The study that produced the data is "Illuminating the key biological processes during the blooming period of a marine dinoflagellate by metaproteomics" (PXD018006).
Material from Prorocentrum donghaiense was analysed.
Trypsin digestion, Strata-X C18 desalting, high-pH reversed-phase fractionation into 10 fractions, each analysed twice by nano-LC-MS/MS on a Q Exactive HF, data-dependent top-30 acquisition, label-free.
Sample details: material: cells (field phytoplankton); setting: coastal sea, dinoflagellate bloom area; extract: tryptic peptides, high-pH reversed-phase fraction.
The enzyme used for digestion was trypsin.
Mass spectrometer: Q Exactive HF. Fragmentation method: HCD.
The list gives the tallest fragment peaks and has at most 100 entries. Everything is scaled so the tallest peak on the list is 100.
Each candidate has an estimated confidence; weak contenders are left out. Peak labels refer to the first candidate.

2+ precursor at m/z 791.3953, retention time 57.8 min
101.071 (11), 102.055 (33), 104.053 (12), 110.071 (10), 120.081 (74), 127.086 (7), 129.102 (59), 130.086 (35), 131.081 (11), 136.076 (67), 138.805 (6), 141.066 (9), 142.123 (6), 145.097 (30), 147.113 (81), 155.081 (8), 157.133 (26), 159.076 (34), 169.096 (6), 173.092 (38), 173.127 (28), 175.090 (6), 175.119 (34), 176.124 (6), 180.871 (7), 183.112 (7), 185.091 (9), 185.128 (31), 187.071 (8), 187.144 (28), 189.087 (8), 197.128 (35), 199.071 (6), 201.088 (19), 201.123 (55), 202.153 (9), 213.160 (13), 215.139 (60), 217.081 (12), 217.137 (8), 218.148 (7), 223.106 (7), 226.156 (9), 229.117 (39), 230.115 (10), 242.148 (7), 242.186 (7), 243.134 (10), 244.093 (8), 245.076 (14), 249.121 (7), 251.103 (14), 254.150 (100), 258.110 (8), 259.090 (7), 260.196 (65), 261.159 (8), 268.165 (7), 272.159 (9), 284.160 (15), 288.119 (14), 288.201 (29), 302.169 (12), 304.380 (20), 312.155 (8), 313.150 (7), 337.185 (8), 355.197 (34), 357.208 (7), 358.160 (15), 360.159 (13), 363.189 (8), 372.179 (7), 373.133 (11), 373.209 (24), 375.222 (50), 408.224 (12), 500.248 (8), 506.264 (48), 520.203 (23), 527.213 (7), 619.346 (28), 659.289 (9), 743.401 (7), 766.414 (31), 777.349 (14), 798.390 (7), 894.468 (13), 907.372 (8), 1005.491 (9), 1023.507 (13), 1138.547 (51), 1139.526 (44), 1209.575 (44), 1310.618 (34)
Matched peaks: Imm-Q = 101.071, Imm-E = 102.055, Imm-M = 104.053, Imm-F = 120.081, y1-H2O = 129.102, y1-NH3 = 130.086, a2 = 131.081, b2-H2O = 141.066, TA-CO internal = 145.097, y1 = 147.113, TA-H2O internal = 155.081, b2 = 159.076, TA internal = 173.092, SL-CO internal = 173.127, SL-H2O internal = 183.112, AD internal = 187.071, LT-CO internal = 187.144, LT-H2O internal = 197.128, SL internal = 201.123, LT internal = 215.139, DE-CO internal = 217.081, DL internal = 229.117, y2-H2O = 242.186, DE internal = 245.076, b3-H2O = 254.150, EQ internal = 258.110, y2 = 260.196, FL internal = 261.159, b3 = 272.159, SLT-H2O internal = 284.160, TAD internal = 288.119, SLT internal = 302.169, b4-H2O = 355.197, y3-H2O = 357.208, LMD internal = 360.159, DEQ internal = 373.133, b4 = 373.209, y3 = 375.222, y4 = 506.264, DEQF internal = 520.203, y5 = 619.346, y6 = 766.414, y7 = 894.468, y8-H2O = 1005.491, y8 = 1023.507, y9 = 1138.547, y10 = 1209.575, y11 = 1310.618
Matches:
- ASLTADEQFLMDLK: 99%
Formula: C69H112N16O24S
Mass error: +0.3 ppm
Share of listed intensity explained: 70%
Backbone bonds with an ion: 12 of 13
Measured neutral mass: 1580.776 Da
Order not fixed by the main ion series: A1-S2